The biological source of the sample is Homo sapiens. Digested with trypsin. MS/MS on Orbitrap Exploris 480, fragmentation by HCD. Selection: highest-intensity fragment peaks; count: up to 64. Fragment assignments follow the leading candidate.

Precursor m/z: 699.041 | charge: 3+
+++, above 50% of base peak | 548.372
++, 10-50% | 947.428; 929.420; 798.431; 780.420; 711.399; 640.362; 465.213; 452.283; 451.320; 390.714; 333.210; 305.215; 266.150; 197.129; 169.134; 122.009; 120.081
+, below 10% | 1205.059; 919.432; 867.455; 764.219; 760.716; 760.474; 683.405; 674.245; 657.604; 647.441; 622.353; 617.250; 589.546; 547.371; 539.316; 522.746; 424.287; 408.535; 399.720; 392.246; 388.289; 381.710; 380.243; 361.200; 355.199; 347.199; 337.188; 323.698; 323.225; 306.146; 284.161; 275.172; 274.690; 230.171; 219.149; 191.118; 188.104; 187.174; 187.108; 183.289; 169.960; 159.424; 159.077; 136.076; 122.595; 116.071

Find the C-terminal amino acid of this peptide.
That is lysine (K).

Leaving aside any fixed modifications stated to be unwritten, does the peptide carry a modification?
Yes. To report: a TMTpro tag on the N-terminus, methylthio (MMTS) blocking on C6 and a TMTpro tag on K14.

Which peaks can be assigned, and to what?
451.320 y1, 548.372 y2, 274.690 y2^2+, 647.441 y3, 392.246 b1, 539.316 b2, 640.362 b3, 711.399 b4, 798.431 b5, 947.428 b6, 622.353 b3-H2O, 780.420 b5-H2O, 929.420 b6-H2O, 683.405 a4, 919.432 a6, 159.077 AS internal, 169.134 PV-CO internal, 187.108 VS internal, 197.129 PV internal, 266.150 PVS-H2O internal, 284.161 PVS internal, 306.146 SAF internal, 355.199 PVSA internal, 120.081 immonium F, 305.215 whole tag

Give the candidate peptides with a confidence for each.
1. (+304.21)-SFTASC(+45.99)PVSAFVPK(+304.21) 99%

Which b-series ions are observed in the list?
b1, b2, b3, b4, b5 and b6.

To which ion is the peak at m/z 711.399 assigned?
m/z 711.399 corresponds to b4, i.e. the first 4 residues (SFTA), charge 1+.

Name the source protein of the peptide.
Oxaloacetate tautomerase FAHD1, mitochondrial (FAHD1, Q6P587), residues 121 to 134.